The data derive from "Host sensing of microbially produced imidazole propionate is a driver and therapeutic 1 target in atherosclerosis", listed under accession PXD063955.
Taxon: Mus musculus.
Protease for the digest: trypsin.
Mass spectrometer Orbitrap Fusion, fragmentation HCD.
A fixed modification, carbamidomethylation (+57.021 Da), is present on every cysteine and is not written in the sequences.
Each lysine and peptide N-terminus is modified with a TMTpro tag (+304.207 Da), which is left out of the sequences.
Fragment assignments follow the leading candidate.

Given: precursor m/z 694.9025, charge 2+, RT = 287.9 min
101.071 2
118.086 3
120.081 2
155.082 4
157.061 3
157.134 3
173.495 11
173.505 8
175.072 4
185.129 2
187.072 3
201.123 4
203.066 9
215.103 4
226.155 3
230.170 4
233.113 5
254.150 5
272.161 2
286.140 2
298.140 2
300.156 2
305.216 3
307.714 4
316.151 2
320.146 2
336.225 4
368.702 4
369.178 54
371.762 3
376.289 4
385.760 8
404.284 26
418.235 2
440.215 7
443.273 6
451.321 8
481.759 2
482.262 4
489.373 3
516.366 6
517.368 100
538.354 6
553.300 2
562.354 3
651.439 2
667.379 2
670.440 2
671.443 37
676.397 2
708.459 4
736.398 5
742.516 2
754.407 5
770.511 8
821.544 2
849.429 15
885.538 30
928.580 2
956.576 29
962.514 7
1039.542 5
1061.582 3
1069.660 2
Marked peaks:
118.086 → y1
233.113 → y2
320.146 → y3
404.284 → b1
517.368 → b2
671.443 → b4
770.511 → b5
885.538 → b6
956.576 → b7
1069.660 → b8
215.103 → y2-H2O
376.289 → a1
489.373 → a2
742.516 → a5
928.580 → a7
155.082 → PG internal
157.134 → AL-CO internal
175.072 → SN(deam)-CO internal
185.129 → AL internal
187.072 → DA internal
201.123 → LS internal
203.066 → SN(deam) internal
254.150 → PGV internal
272.161 → ALS internal
286.140 → VDA internal
298.140 → LSN(deam)-H2O internal
300.156 → DAL internal
316.151 → LSN(deam) internal
369.178 → PGVD internal
440.215 → PGVDA internal
553.300 → PGVDAL internal
305.216 → cleaved tag
Candidate: VLPGVDALSN(deam)V [99%]
Modifications: deamidation on N10
Calculated monoisotopic mass: 1387.7883 Da
Precursor mass error: +1.5 ppm
Share of listed intensity explained: 72%
Bond coverage: 9 of 10
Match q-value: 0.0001
Protein match: Phosphoglycerate kinase 1 (Pgk1, P09411)
Measured neutral mass: 1387.790 Da
Stretches of unproven order: P3-G4